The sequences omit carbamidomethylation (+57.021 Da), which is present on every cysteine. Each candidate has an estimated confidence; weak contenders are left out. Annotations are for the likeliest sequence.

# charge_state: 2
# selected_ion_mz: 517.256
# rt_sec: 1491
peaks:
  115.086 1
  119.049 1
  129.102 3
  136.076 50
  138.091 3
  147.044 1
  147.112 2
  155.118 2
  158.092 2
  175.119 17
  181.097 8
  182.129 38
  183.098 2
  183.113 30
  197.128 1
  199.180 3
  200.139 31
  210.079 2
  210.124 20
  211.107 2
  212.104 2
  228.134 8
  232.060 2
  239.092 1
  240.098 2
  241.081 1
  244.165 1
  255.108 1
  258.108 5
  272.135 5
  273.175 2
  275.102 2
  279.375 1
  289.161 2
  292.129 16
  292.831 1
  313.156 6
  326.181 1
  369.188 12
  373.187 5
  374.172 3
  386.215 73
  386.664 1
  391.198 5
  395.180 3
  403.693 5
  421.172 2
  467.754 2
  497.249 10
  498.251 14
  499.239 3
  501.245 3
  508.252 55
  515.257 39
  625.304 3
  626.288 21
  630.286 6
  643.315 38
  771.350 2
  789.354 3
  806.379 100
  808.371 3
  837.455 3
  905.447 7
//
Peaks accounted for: 175.119 -> y1 +R, 289.161 -> y2 +N, 386.215 -> y3 +P, 515.257 -> y4 +E, 643.315 -> y5 +Q, 806.379 -> y6 +Y, 403.693 -> y6 2+, 905.447 -> y7 +V, 228.134 -> b2 +QV, 391.198 -> b3 +Y, 158.092 -> y1-NH3, 272.135 -> y2-NH3, 369.188 -> y3-NH3, 497.249 -> y4-H2O, 625.304 -> y5-H2O, 626.288 -> y5-NH3, 313.156 -> y5-H2O 2+, 789.354 -> y6-NH3, 395.180 -> y6-NH3 2+, 210.124 -> b2-H2O, 211.107 -> b2-NH3, 373.187 -> b3-H2O, 374.172 -> b3-NH3, 501.245 -> b4-H2O, 630.286 -> b5-H2O, 200.139 -> a2, 508.252 -> precursor-H2O 2+, 212.104 -> PN internal, 240.098 -> QE-H2O internal, 258.108 -> QE internal, 292.129 -> YQ internal, 421.172 -> YQE internal, 136.076 -> Y immonium
Candidate: QVYQEPNR, 0.99
PTMs: none; Molecular formula: C44H68N14O15; Explained intensity: 80%; Species: Homo sapiens; Order not fixed by the main ion series: none

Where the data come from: The sample analysed here came from Homo sapiens. MS/MS fragmentation: HCD.